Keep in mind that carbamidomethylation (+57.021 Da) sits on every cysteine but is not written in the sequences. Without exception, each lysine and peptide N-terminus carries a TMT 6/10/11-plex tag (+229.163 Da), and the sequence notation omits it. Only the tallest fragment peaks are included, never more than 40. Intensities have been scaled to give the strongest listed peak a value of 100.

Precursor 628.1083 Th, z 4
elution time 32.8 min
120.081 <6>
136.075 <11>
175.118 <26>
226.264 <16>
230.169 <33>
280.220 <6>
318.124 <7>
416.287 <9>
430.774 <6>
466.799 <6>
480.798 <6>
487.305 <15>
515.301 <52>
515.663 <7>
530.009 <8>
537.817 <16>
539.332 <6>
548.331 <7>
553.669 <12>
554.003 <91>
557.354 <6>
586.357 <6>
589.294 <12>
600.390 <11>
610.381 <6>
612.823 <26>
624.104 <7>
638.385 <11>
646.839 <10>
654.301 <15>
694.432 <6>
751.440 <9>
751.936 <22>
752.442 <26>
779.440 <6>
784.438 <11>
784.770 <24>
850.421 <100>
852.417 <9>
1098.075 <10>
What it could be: {"KGSQTNLKDPVGVYCR": "99%"}
Mods: only the fixed ones | Formula: C101[13C]12H188N27[15N]3O31S | Theoretical neutral mass: 2508.4091 Da | Mass error: -2.0 ppm | Backbone bonds with an ion: 8 of 15 | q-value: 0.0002 | Source protein: Kinesin-like protein KIF23 (KIF23, Q02241) | Protein's organism: Homo sapiens | Order taken from the database: K1-T5, L7-K8, V13-C15
Fragment ions: Y immonium = 136.075 | y_1 = 175.118 | intact tag = 230.169 | y_2-NH3 = 318.124 | b_5++ = 480.798 | b_8+++ = 515.663 | b_6++ = 537.817 | b_9+++ = 554.003 | b_10+++ = 586.357 | b_12+++ = 638.385 | y_5 = 654.301 | y_7 = 850.421

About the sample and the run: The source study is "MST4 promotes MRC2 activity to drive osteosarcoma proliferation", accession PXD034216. Species of origin: Homo sapiens. Sample conditions: strain: SaOS-2; material: osteosarcoma cells; tmt mix: MST4 overexpression and empty vector control, three replicates each. The proteins underwent trypsin digestion. For these measurements the instrument was Orbitrap Fusion and fragmentation was done by HCD.